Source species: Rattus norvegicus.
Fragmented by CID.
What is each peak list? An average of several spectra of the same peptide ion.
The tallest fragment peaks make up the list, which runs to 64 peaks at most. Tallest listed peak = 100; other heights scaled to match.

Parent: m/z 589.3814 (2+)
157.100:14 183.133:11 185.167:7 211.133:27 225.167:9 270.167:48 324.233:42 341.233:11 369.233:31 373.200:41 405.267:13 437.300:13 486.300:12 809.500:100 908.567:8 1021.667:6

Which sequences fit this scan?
{"GVLVPILLPEK": 0.99}

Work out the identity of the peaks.
809.500 y7
324.233 internal-PIL
373.200 y3
157.100 b2
405.267 y7^2+
486.300 y4
908.567 y8
1021.667 y9

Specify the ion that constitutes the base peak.
The peak at m/z 809.500 is y7: the last 7 residues (PILLPEK), charge 1+.

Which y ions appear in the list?
y3, y4, y7, y8 and y9.